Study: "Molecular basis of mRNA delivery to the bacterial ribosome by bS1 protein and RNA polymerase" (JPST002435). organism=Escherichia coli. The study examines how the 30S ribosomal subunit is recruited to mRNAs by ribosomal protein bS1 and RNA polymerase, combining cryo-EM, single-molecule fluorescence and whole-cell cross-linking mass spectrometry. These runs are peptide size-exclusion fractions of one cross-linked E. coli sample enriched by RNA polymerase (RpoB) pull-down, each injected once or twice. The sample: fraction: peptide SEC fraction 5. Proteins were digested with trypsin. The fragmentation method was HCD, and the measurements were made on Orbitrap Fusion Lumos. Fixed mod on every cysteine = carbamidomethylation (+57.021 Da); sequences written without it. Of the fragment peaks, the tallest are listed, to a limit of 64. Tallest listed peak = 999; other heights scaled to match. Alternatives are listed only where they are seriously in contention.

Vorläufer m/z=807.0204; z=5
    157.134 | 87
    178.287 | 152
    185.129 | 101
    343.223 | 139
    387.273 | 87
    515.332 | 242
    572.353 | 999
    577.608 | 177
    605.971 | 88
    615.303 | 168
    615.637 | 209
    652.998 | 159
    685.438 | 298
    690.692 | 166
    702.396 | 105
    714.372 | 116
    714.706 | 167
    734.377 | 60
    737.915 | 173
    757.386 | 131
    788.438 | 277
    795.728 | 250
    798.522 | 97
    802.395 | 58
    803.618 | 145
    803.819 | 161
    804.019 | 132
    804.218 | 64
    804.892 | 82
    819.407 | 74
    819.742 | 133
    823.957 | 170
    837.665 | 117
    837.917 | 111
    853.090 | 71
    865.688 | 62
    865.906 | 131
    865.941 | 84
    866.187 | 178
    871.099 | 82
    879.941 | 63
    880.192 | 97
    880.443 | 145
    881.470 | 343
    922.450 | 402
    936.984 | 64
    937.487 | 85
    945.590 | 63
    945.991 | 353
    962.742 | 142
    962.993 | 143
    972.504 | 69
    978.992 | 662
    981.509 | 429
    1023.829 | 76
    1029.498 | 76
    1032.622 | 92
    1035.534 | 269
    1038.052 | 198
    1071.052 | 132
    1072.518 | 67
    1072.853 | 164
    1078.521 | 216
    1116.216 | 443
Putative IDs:
#1 LAFENPLSHHFAHNDLLLAEDATAFSHSFLLGGAVLR | 0.99
Modifications: none | Monoisotopic mass: 4030.0490 Da | Precursor error: +4.1 ppm | Share of listed intensity explained: 82% | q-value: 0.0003 | From protein: Iron-sulfur cluster assembly protein SufD (sufD, P77689) | Protein positions: 218-254 | Protein's organism: Escherichia coli | Neutral mass: 4030.066 Da | Order taken from the database: L1-A2, F3-D15, F25-H27, G33-A34, V35-R37
Peak labels: 387.273: y3 | 515.332: y5 | 572.353: y6 | 685.438: y7 | 343.223: y7^2 | 798.522: y8 | 945.590: y9 | 1032.622: y10 | 702.396: y13^2 | 737.915: y14^2 | 788.438: y15^2 | 823.957: y16^2 | 881.470: y17^2 | 945.991: y18^2 | 981.509: y19^2 | 1038.052: y20^2 | 185.129: b2 | 865.906: b15^2 | 577.608: b15^3 | 922.450: b16^2 | 615.303: b16^3 | 978.992: b17^2 | 652.998: b17^3 | 1035.534: b18^2 | 690.692: b18^3 | 1071.052: b19^2 | 714.372: b19^3 | 757.386: b20^3 | 795.728: b21^3 | 819.407: b22^3 | 853.090: b23^3 | 1029.498: b28^3 | 1078.521: b29^3 | 1116.216: b30^3 | 936.984: y18-H2O^2 | 937.487: y18-NH3^2 | 972.504: y19-H2O^2 | 157.134: a2 | 803.618: precursor-NH3^5 | 615.637: b16^3 M+1 | 714.706: b19^3 M+1 | 803.819: precursor-NH3^5 M+1 | 804.019: precursor-NH3^5 M+2 | 804.218: precursor-NH3^5 M+3 | 819.742: b22^3 M+1